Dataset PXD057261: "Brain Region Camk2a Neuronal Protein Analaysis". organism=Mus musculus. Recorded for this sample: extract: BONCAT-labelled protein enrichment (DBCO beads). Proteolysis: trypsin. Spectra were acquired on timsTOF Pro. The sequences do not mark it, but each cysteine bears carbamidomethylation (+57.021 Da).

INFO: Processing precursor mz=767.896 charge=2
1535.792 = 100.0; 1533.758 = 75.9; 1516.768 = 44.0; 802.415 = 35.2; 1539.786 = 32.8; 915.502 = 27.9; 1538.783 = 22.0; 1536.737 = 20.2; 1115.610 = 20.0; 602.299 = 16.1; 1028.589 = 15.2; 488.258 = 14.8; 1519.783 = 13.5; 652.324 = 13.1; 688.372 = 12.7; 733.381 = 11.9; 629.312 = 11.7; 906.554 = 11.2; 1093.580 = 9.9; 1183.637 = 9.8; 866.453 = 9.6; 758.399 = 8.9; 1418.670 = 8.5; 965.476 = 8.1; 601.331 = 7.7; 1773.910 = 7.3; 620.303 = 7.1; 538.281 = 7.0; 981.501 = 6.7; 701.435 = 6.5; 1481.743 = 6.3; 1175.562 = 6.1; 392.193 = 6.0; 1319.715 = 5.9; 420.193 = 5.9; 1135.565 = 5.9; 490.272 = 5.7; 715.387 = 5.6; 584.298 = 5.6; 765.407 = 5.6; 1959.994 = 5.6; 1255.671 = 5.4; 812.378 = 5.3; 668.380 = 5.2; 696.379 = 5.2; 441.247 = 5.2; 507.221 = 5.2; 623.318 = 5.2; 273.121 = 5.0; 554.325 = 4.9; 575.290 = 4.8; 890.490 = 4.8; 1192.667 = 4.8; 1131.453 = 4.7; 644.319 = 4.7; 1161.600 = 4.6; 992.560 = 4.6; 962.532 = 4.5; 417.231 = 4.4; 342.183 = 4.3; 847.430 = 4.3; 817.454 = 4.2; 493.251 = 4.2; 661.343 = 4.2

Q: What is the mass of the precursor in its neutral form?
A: 1533.777 Da, the result of (m/z minus 1.00728) times 2.

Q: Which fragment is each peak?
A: 488.258 y5, 601.331 y6 +L, 688.372 y7 +S, 802.415 y8 +N, 915.502 y9 +L, 1028.589 y10 +L, 1115.610 y11 +S, 1319.715 y13 +GF, 273.121 b3 +SQG, 420.193 b4 +F, 507.221 b5 +S, 620.303 b6 +L, 733.381 b7 +L, 847.430 b8 +N, 602.299 b6-H2O, 715.387 b7-H2O, 392.193 a4

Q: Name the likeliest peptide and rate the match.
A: {"SQGFSLLNSLAGANR": "very likely, 90%"}
Further peaks fit a co-eluting peptide: AAAQVLNTLWQYR, 2+, precursor 767.41. Ions: 441.247 b5, 652.324 y4, 765.407 y5, 866.453 y6, 1093.580 y8